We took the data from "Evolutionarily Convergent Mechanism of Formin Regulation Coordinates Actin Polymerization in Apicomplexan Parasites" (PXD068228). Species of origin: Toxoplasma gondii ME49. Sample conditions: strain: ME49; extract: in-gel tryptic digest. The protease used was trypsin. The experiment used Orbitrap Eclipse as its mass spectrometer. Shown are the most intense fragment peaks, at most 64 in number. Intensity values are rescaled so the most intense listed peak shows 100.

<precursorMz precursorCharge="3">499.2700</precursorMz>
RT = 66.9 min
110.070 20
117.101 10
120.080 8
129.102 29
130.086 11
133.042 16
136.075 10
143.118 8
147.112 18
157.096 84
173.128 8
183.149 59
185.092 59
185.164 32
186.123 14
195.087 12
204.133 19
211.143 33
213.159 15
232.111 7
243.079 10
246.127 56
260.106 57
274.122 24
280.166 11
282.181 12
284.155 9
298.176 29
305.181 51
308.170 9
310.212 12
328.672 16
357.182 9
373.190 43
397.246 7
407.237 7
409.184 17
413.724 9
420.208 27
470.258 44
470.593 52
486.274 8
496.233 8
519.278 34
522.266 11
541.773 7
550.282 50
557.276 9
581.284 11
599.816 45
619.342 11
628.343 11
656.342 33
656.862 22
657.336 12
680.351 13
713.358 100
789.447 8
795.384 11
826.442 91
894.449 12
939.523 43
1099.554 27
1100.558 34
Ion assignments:
  147.112 y1 +K
  204.133 y2 +G
  305.181 y3 +T
  420.208 y4 +D
  519.278 y5 +V
  656.342 y6 +H
  328.672 y6 2+
  713.358 y7 +G
  357.182 y7 2+
  826.442 y8 +L
  413.724 y8 2+
  939.523 y9 +I
  1099.554 y10 +C(cam)
  550.282 y10 2+
  599.816 y11 2+ +V
  470.258 y13 3+ +PI
  185.092 b2 +SP
  298.176 b3 +I
  397.246 b4 +V
  557.276 b5 +C(cam)
  129.102 y1-H2O
  130.086 y1-NH3
  186.123 y2-H2O
  541.773 y10-NH3 2+
  280.166 b3-H2O
  157.096 a2
  183.149 internal PI-CO
  185.164 internal IV-CO
  195.087 internal GH
  211.143 internal PI
  213.159 internal IV
  232.111 internal VC(cam)-CO
  246.127 internal C(cam)I-CO
  260.106 internal VC(cam)
  274.122 internal C(cam)I
  308.170 internal LGH
  310.212 internal PIV
  373.190 internal IVC(cam)
  407.237 internal LGHV
  409.184 internal GHVD
  486.274 internal IVC(cam)I
  110.070 imm. H
  133.042 imm. C(cam)
  470.593 y13 3+ M+1
  1100.558 y10 M+1
Interpretation: SPIVC(cam)ILGHVDTGK
Confidence: secure, 99%
Precursor error: +1.1 ppm; Intensity explained: 87%; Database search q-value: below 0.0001; Protein match: Eukaryotic translation initiation factor 5B (TGME49_214270, S8GDQ5); Protein positions: 549-562; Species: Toxoplasma gondii; Residues whose order the peaks leave open: none